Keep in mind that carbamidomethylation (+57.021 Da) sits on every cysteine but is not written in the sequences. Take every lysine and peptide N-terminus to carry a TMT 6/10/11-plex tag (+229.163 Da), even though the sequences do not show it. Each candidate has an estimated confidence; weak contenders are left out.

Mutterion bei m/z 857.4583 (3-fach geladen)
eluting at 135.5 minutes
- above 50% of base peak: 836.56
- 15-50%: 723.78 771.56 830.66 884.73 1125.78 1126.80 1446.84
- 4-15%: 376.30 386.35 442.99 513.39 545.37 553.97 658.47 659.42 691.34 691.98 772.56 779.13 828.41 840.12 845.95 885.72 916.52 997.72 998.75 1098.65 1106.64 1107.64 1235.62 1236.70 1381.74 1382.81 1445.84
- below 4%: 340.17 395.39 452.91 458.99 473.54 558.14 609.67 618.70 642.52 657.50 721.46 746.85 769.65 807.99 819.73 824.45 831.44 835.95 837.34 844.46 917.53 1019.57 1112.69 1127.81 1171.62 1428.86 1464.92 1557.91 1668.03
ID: SNNILLLQPIESDDM(ox)EHK, 99%
Chemical formula: C105[13C]8H186N26[15N]2O37S | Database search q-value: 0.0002 | Taxon: Homo sapiens | Measured neutral mass: 2569.353 Da
Fragment annotation: 376.30 y(1), 395.39 y(4)²⁺, 442.99 b(6)²⁺, 452.91 y(5)²⁺, 513.39 y(2), 545.37 b(3), 553.97 y(7)²⁺, 642.52 y(3), 658.47 b(4), 659.42 b(4) 13C, 723.78 y(10)²⁺, 771.56 b(5), 772.56 b(5) 13C, 884.73 b(6), 885.72 b(6) 13C, 997.72 b(7), 998.75 b(7) 13C, 1019.57 y(6), 1106.64 y(7), 1125.78 b(8), 1126.80 b(8) 13C, 1235.62 y(8), 1236.70 y(8) 13C, 1445.84 y(10), 1464.92 b(11)

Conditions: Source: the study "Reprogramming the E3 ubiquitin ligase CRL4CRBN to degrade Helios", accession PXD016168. This sample is of Homo sapiens origin. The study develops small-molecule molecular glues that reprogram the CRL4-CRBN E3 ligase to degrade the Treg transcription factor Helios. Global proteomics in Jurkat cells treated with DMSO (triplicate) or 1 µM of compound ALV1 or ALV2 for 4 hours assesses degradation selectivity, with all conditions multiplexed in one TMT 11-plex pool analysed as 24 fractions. Experimental condition: run type: fraction series; strain: Jurkat; material: cells; health: T-cell acute lymphoblastic leukemia cell line; time: 4 hours; tmt channels: vehicle (DMSO) x3, ALV1 1 µM, ALV2 1 µM; fraction: 20. The digesting enzyme was trypsin. Data were collected with CID fragmentation on Orbitrap Fusion Lumos. Expect fragment mass errors of up to 0.5 m/z.